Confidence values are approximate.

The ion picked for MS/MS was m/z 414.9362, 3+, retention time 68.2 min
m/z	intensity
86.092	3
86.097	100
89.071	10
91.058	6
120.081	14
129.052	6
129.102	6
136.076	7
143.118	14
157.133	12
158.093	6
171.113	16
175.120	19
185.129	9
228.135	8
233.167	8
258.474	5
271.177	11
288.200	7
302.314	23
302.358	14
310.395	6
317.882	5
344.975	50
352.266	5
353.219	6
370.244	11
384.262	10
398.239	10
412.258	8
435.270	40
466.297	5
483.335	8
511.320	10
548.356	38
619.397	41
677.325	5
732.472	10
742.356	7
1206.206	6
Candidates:
- VAGIGLLALFLR [0.99]
Calculated mass: 1241.7860 Da
Share of listed intensity explained: 64%
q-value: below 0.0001
Neutral mass: 1241.787 Da
Ion assignments: 86.10 = imm L/I, 120.08 = imm F, 143.12 = a(2), 157.13 = int(LA-CO), 158.09 = y(1)-NH3, 171.11 = b(2), 175.12 = y(1), 185.13 = int(LA), 228.14 = b(3), 271.18 = y(2)-NH3, 288.20 = y(2), 370.24 = a(5), 398.24 = b(5), 435.27 = y(3), 511.32 = b(6), 548.36 = y(4), 619.40 = y(5), 732.47 = y(6)

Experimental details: Taxon: Giardia duodenalis assemblage B. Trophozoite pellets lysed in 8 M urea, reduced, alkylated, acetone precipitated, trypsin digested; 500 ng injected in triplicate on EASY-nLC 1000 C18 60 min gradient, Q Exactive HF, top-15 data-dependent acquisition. Sample details: strain: WBC6; material: trophozoites; genotype: wild type (untransfected); medium: modified TYI-S-33. The protease here was trypsin. Tandem mass spectra were obtained on Q Exactive HF by means of HCD fragmentation.